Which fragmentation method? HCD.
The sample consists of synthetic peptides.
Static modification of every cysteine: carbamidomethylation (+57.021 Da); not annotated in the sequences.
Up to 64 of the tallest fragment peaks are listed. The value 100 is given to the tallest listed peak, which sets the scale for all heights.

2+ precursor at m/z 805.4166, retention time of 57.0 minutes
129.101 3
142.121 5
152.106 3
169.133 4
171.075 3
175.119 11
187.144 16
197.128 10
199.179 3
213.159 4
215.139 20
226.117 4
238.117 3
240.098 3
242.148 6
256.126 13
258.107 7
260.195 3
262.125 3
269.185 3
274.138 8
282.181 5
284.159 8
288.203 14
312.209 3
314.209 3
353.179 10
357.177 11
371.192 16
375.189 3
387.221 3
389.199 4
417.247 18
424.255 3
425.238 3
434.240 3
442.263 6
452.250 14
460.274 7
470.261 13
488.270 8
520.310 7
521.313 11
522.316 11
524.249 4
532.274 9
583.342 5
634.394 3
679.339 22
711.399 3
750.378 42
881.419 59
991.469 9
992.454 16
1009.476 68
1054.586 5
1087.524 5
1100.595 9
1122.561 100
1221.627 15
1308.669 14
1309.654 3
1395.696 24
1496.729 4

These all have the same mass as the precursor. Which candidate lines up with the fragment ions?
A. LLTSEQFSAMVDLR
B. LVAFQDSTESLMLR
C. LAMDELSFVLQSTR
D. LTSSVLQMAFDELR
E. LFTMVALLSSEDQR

The answer is D. The number of matched b and y ions is 3 for A, 5 for B, 2 for C, 16 for D and 2 for E.

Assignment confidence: 99%
Labelled peaks:
175.119 → y1
187.144 → a2
197.128 → b2-H2O
213.159 → int VL
215.139 → b2
242.148 → int LQ
274.138 → int SSV
284.159 → b3-H2O
288.203 → y2
371.192 → b4-H2O
375.189 → int TSSV
387.221 → int SSVL
389.199 → b4
417.247 → y3
460.274 → a5
470.261 → b5-H2O
488.270 → b5
532.274 → y4
583.342 → b6-H2O
679.339 → y5
711.399 → b7-H2O
750.378 → y6
881.419 → y7
991.469 → y8-H2O
992.454 → y8-NH3
1009.476 → y8
1122.561 → y9
1221.627 → y10
1308.669 → y11
1395.696 → y12
1496.729 → y13